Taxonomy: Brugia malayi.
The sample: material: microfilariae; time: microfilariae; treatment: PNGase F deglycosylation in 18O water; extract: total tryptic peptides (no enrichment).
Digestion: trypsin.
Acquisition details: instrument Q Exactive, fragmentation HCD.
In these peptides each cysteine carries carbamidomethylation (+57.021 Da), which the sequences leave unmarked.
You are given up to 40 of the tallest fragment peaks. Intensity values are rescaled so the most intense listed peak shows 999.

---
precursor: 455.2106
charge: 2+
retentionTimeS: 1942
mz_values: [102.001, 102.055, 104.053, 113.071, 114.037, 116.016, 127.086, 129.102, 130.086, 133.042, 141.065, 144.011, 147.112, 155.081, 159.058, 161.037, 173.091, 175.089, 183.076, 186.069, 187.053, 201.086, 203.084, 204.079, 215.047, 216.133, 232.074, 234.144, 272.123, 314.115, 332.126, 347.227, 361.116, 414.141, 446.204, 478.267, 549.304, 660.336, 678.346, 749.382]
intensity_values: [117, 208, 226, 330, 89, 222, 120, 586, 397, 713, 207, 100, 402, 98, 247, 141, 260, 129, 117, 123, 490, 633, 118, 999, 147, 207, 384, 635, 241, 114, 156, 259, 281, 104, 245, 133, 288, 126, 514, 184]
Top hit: CAEAMLSK - secure, 99%
Molecular formula: C36H64N10O13S2
Mass error: -3.2 ppm
Backbone bonds with an ion: 7 of 7
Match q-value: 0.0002
Assigned peaks: 102.055 imm E; 104.053 imm M; 129.102 y1-H2O; 130.086 y1-NH3; 133.042 a1; 147.112 y1; 173.091 internal AE-CO; 175.089 internal AM-CO; 183.076 internal AE-H2O; 201.086 internal AE; 203.084 internal AM; 204.079 a2; 216.133 y2-H2O; 232.074 b2; 234.144 y2; 272.123 internal AEA; 314.115 internal EAM-H2O; 332.126 internal EAM; 347.227 y3; 361.116 b3; 414.141 b4-H2O; 446.204 parent-H2O 2+; 478.267 y4; 549.304 y5; 660.336 y6-H2O; 678.346 y6; 749.382 y7